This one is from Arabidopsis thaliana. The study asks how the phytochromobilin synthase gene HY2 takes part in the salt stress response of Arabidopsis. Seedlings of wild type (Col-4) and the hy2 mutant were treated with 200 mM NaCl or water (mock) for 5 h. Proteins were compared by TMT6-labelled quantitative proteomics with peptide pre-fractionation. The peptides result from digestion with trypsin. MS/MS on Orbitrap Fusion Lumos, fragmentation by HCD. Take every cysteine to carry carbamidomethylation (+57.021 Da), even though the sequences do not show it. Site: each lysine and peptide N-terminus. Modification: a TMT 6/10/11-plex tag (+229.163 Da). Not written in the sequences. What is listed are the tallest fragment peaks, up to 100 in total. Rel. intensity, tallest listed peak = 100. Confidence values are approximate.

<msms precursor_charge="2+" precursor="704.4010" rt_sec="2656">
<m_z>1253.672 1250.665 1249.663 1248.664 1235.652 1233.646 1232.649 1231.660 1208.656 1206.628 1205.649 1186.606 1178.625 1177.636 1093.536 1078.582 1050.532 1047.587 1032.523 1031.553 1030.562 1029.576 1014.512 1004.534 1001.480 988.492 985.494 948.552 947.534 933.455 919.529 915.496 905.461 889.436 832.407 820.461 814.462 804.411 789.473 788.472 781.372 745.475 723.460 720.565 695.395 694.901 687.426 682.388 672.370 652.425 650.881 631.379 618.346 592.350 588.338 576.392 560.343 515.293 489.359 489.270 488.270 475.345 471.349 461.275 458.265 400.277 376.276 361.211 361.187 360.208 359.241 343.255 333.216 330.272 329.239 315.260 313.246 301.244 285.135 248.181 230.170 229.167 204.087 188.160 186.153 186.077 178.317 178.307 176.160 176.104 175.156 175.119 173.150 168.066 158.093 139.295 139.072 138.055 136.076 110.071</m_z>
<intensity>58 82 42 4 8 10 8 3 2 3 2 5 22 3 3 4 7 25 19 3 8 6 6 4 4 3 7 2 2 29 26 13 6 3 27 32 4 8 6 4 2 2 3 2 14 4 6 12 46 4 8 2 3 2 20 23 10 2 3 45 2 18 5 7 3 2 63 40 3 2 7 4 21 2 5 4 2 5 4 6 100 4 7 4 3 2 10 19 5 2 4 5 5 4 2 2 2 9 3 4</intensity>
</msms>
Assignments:
y1	376.276
y2	475.345
y3	576.392
y5	820.461
y6	919.529
y7	1047.587
b1	361.211
b2	489.270
b3	588.338
b5	832.407
b6	933.455
b7	1032.523
y4-H2O	687.426
y7-H2O	1029.576
y7-NH3	1030.562
y7-H2O^2	515.293
b7-H2O	1014.512
a1	333.216
a2	461.275
a3	560.343
a5	804.411
a6	905.461
a7	1004.534
prec-H2O^2	695.395
cleaved tag	230.170
Sequence: MQVDETVK
Posterior probability: 0.99
Alternatives: none
Molecular formula: C55[13C]8H108N12[15N]2O19S
Calculated monoisotopic mass: 1406.7845 Da
Precursor error: +2.1 ppm
Intensity explained: 50%
Bond coverage: 6 of 7
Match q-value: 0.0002
Observed mass: 1406.787 Da
Residues whose order the peaks leave open: D4-E5